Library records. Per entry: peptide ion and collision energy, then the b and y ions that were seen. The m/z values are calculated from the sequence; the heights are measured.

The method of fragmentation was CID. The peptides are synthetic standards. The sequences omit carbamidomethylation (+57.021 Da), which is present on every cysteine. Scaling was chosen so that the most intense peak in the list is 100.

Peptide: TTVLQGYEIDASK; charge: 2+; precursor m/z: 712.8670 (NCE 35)
882.420:100 "y8"
1010.479:47 "y9"
1123.563:37 "y10"
611.819:21 "y11^2"
825.399:17 "y7"
662.336:16 "y6"
420.209:15 "y4"
415.255:13 "b4"
543.314:13 "b5"
1222.631:13 "y11"
302.171:9 "b3"
533.293:9 "y5"
1005.525:7 "b9"
505.743:5 "y9^2"
562.285:5 "y10^2"
305.182:4 "y3"
600.335:4 "b6"
892.441:4 "b8"
1120.552:4 "b10"
1191.589:4 "b11"
763.398:3 "b7"
234.145:2 "y2"
1278.621:2 "b12"
413.203:1 "y7^2"

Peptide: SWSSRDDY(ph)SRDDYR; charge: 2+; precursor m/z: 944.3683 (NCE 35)
1550.554:100 "b12"
338.182:72 "y2"
834.338:71 "b7"
719.311:51 "b6"
1435.527:44 "b11"
1054.399:33 "y7"
453.209:28 "y3"
1169.426:26 "y8"
900.852:21 "y13^2"
857.312:20 "b13^2"
807.813:16 "y12^2"
775.781:14 "b12^2"
718.267:12 "b11^2"
568.236:9 "y4"
604.284:9 "b5"
811.369:9 "y6"
720.781:8 "y10^2"
724.337:8 "y5"
1320.500:5 "b10"
764.297:3 "y11^2"
527.703:2 "y7^2"
582.703:2 "b9^2"
642.730:2 "y9^2"
1164.399:2 "b9"
1284.453:2 "y9"
1713.618:2 "b13"
448.183:1 "b4"
585.217:1 "y8^2"
1614.618:1 "y12"

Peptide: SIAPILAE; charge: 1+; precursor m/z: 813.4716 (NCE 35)
542.318:100 "y5"
595.381:40 "b6"
666.419:40 "b7"
613.356:28 "y6"
482.297:10 "b5"
332.182:2 "y3"

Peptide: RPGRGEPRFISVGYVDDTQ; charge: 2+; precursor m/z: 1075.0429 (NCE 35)
893.971:100 "b16^2"
951.484:31 "b17^2"
1496.738:11 "y13"
653.348:7 "b6"
996.992:6 "y18^2"
1895.925:6 "y17"
1002.008:4 "b18^2"
1053.570:4 "b9"
836.458:3 "b15^2"
948.466:3 "y17^2"
524.305:2 "b5"
467.284:1 "b4"
906.502:1 "b8"
1682.802:1 "y15"

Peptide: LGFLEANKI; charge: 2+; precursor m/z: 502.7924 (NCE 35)
574.320:100 "y5"
687.404:78 "y6"
873.483:68 "b8"
445.277:63 "y4"
318.181:58 "b3"
560.308:57 "b5"
417.740:48 "y7^2"
437.245:41 "b8^2"
431.265:38 "b4"
834.472:36 "y7"
446.250:32 "y8^2"
891.493:31 "y8"
631.345:25 "b6"
374.240:23 "y3"
745.388:22 "b7"
260.197:11 "y2"
171.113:10 "b2"
287.663:2 "y5^2"
344.205:2 "y6^2"

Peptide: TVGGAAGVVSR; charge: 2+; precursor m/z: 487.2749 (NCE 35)
773.426:100 "y9"
201.123:26 "b2"
517.309:26 "y5"
588.346:21 "y6"
460.288:16 "y4"
361.219:13 "y3"
386.203:13 "b5"
457.241:10 "b6"
175.119:8 "y1"
387.217:8 "y9^2"
262.151:7 "y2"
613.330:7 "b8"
358.706:6 "y8^2"
659.383:6 "y7"
716.405:6 "y8"
436.751:4 "y10^2"
258.145:3 "b3"
315.166:3 "b4"
514.262:3 "b7"
712.399:3 "b9"
799.431:3 "b10"
259.158:2 "y5^2"
330.195:1 "y7^2"

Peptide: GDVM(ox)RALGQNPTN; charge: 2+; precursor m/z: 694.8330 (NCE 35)
759.382:100 "b7"
944.462:83 "b9"
1058.505:80 "b10"
630.284:41 "y6"
628.806:38 "b12^2"
331.161:31 "y3"
445.204:28 "y4"
646.298:22 "b6"
743.368:13 "y7"
816.403:13 "b8"
578.282:9 "b11^2"
573.263:6 "y5"
575.261:5 "b5"
529.756:4 "b10^2"
559.275:3 "y10^2"
608.809:3 "y11^2"
666.322:3 "y12^2"
814.405:3 "y8"
970.506:3 "y9"
419.159:2 "b4"
234.108:1 "y2"

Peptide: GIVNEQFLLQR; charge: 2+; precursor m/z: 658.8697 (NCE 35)
416.262:100 "y3"
573.817:79 "y9^2"
676.414:53 "y5"
901.478:53 "b8"
1047.558:53 "y8"
529.346:48 "y4"
804.473:46 "y6"
303.178:39 "y2"
1014.562:36 "b9"
641.325:35 "b6"
1142.620:26 "b10"
933.515:23 "y7"
788.394:22 "b7"
513.267:17 "b5"
524.283:12 "y8^2"
1146.627:10 "y9"
270.181:9 "b3"
384.224:4 "b4"
630.359:4 "y10^2"
338.711:1 "y5^2"
467.261:1 "y7^2"

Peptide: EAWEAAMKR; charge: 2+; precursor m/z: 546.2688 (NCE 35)
446.229:100 "y7^2"
505.292:94 "y4"
576.329:76 "y5"
516.209:65 "b4"
481.747:53 "y8^2"
175.119:47 "y1"
705.371:47 "y6"
434.254:29 "y3"
917.419:24 "b8"
303.214:18 "y2"
891.451:18 "y7"
201.087:12 "b2"
288.668:12 "y5^2"
387.166:12 "b3"
459.213:12 "b8^2"
587.246:6 "b5"
658.283:6 "b6"

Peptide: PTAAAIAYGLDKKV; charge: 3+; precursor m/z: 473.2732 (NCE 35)
610.356:100 "y12^2"
660.880:71 "y13^2"
659.409:36 "y6"
412.219:34 "b5"
374.276:21 "y3"
596.340:21 "b7"
650.867:21 "b13^2"
525.303:19 "b6"
574.837:16 "y11^2"
447.258:10 "y8^2"
539.319:10 "y10^2"
822.472:9 "y7"
330.208:8 "y6^2"
602.387:8 "y5"
199.108:7 "b2"
187.642:6 "y3^2"
246.181:6 "y2"
489.303:6 "y4"
503.800:6 "y9^2"
893.509:5 "y8"
1044.536:5 "b11"
816.425:4 "b9"
341.182:3 "b4"
759.404:3 "b8"
270.145:2 "b3"
301.697:2 "y5^2"
1172.631:2 "b12"
586.819:1 "b12^2"

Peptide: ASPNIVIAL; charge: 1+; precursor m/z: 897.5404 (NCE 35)
766.446:100 "b8"
695.409:89 "b7"
582.325:28 "b6"
739.471:22 "y7"
826.503:13 "y8"
483.256:8 "b5"
415.292:1 "y4"
642.419:1 "y6"

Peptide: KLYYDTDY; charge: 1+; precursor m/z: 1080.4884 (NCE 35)
899.415:100 "b7"
683.340:40 "b5"
784.388:19 "b6"
568.313:18 "b4"
405.250:10 "b3"
839.309:9 "y6"
676.246:6 "y5"
952.393:6 "y7"
513.183:2 "y4"
398.156:1 "y3"